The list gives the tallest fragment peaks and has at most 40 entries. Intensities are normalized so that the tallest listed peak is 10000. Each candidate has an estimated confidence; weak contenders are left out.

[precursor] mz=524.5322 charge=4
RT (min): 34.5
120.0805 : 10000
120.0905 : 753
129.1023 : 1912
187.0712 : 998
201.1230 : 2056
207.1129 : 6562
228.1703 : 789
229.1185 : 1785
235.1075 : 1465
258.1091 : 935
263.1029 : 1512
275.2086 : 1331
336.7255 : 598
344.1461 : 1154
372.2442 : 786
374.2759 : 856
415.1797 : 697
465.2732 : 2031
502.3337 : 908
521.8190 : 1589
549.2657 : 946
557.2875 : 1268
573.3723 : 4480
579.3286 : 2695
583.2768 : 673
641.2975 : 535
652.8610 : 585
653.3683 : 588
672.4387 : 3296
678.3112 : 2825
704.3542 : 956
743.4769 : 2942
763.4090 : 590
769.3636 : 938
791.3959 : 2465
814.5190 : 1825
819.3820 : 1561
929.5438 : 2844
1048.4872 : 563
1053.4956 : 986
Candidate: SFDKAELFDLDAAVAQVKK
Reliability: 99%
Molecular formula: C95H151N23O30
Calculated mass: 2094.0997 Da
Mass error: -0.0 ppm
Cleavages seen: 14 of 18
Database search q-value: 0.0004
Protein: Large ribosomal subunit protein uL1 (rplA, A0A4P9CC81)
Location: 13-31
Species: Eubacterium maltosivorans
Precursor neutral mass: 2094.100 Da
Order not shown by the fragments: S1-F2, D3-A5
Ions assigned:
120.08	Imm-F
129.10	y1-H2O
187.07	int. DA
201.12	int. DL-CO
207.11	a2
228.17	int. VK
229.12	int. DL
235.11	b2
258.11	int. DAA
263.10	int. FD
275.21	y2
336.73	y6²⁺
344.15	int. DLD
372.24	y7²⁺
374.28	y3
415.18	int. DLDA
465.27	y9²⁺
502.33	y4
521.82	y10²⁺
549.27	b5
573.37	y5
579.33	y11²⁺
641.30	b11²⁺
652.86	y12²⁺
653.37	y12²⁺ M+1
672.44	y6
678.31	b6
743.48	y7
791.40	b7
814.52	y8
929.54	y9
1053.50	b9

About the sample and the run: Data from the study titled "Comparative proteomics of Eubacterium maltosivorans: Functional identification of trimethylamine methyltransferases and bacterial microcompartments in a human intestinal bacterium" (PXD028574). Organism of origin: Eubacterium maltosivorans. Peptides were produced with trypsin as the protease. Data were collected with HCD fragmentation on Orbitrap Exploris 480.